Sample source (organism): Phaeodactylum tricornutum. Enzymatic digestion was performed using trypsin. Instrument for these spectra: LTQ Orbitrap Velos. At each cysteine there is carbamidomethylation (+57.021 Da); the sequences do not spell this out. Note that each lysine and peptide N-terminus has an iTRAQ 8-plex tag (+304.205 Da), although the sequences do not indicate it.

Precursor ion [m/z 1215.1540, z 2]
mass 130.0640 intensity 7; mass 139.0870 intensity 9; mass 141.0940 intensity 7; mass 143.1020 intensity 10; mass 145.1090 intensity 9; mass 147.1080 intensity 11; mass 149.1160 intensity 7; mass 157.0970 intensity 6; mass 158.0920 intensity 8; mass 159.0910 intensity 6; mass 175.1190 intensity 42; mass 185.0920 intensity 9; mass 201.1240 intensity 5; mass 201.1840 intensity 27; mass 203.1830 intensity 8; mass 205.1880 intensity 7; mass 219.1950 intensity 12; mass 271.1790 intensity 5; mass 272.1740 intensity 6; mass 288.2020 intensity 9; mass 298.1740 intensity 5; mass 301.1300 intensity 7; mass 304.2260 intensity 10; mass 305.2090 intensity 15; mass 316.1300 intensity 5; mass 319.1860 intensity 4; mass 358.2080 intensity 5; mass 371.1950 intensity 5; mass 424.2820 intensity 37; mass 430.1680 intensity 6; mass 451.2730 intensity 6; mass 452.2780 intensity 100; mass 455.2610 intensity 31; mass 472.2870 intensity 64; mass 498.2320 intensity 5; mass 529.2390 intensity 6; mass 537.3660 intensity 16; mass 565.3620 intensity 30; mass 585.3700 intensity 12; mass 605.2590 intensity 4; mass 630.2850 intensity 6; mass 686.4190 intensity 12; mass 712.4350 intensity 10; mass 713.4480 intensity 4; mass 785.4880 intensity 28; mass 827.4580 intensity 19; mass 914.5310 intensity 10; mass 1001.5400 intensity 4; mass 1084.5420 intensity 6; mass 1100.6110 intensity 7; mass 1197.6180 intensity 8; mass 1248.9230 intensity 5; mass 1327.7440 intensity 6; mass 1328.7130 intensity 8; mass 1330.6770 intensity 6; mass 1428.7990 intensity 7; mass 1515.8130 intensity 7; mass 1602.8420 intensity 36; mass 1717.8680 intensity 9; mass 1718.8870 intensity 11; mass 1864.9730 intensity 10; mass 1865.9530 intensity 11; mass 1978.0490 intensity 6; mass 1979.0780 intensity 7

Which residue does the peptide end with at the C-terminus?
Arginine, symbol R.

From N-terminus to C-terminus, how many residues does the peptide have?
18 amino acid residues.

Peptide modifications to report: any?
Negative.

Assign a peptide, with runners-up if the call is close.
FLFDSSTLNWEVTIPSIR
Posterior probability: 99%

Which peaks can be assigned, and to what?
175.1190 (y1), 288.2020 (y2), 472.2870 (y4), 585.3700 (y5), 686.4190 (y6), 785.4880 (y7), 914.5310 (y8), 1100.6110 (y9), 1327.7440 (y11), 1428.7990 (y12), 1515.8130 (y13), 1602.8420 (y14), 1717.8680 (y15), 1864.9730 (y16), 1978.0490 (y17), 452.2780 (b1), 565.3620 (b2), 712.4350 (b3), 827.4580 (b4), 1001.5400 (b6), 158.0920 (y1-NH3), 271.1790 (y2-NH3), 358.2080 (y3-NH3), 455.2610 (y4-NH3), 1197.6180 (y10-NH3), 1084.5420 (b7-H2O), 424.2820 (a1), 537.3660 (a2), 157.0970 (internal PS-CO), 185.0920 (internal PS), 201.1240 (internal VT), 298.1740 (internal IPS), 301.1300 (internal NW), 316.1300 (internal WE), 529.2390 (internal NWEV), 159.0910 (W immonium)

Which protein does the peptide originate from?
Phenylalanine--tRNA ligase beta subunit, chloroplastic (pheT, A0T0H4), residues 346 to 363.

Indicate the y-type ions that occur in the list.
y1, y2, y4, y5, y6, y7, y8, y9, y11, y12, y13, y14, y15, y16 and y17.